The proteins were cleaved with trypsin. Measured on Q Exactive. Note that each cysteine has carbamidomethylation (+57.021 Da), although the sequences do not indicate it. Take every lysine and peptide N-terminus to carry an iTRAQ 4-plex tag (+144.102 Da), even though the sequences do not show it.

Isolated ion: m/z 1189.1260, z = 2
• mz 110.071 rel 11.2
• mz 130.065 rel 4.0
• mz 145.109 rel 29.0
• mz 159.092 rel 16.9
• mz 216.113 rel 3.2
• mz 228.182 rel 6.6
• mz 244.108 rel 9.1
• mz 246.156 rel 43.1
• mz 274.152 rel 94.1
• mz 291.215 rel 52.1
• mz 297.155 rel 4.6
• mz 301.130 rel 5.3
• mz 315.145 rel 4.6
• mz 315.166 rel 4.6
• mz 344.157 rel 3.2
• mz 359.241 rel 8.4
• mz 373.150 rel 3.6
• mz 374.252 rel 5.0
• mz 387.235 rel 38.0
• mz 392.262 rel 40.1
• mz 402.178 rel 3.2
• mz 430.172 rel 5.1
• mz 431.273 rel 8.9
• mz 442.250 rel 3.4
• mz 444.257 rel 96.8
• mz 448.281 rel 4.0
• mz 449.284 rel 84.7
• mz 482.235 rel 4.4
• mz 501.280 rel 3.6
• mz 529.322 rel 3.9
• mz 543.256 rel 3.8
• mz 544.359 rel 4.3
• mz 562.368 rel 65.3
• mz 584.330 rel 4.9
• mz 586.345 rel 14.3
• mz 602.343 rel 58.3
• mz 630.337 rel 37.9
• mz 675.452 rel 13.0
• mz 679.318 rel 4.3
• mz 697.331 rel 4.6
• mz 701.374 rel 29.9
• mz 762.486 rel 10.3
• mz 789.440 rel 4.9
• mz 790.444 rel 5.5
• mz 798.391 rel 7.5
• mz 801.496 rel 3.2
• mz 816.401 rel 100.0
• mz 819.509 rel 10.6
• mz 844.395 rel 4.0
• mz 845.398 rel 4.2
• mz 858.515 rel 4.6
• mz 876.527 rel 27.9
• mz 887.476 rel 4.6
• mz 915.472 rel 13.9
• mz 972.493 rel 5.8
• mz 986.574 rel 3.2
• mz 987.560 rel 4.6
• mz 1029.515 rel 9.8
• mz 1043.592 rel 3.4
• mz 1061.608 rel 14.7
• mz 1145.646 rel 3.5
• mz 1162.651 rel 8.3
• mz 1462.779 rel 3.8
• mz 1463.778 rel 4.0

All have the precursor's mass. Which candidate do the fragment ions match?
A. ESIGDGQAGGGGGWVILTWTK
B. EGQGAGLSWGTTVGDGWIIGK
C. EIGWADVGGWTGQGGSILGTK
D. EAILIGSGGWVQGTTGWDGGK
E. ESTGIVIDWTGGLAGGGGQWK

Candidate C. Matched b and y ions per candidate: 3 for A, 2 for B, 20 for C, 2 for D and 2 for E.

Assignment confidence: 99%
What each peak is:
ion	m/z
y_1+	291.215
y_2+	392.262
y_3+	449.284
y_4+	562.368
y_5+	675.452
y_6+	762.486
y_7+	819.509
y_8+	876.527
y_10+	1061.608
y_11+	1162.651
y_14+	1462.779
b_1+	274.152
b_2+	387.235
b_3+	444.257
b_4+	630.337
b_5+	701.374
b_6+	816.401
b_7+	915.472
b_8+	972.493
b_9+	1029.515
y_2-H2O+	374.252
y_3-H2O+	431.273
y_4-H2O+	544.359
y_7-H2O+	801.496
y_8-H2O+	858.515
y_9-H2O+	986.574
y_9-NH3+	987.560
y_10-H2O+	1043.592
b_6-H2O+	798.391
a_1+	246.156
a_2+	359.241
a_4+	602.343
a_7+	887.476
int. GW-CO	216.113
int. GW	244.108
int. GGW	301.130
int. GWA	315.145
int. GGSI	315.166
int. TGQG	344.157
int. WAD	373.150
int. GGWT	402.178
int. GWAD	430.172
Imm-W	159.092
whole tag	145.109
y_14+ M+1	1463.778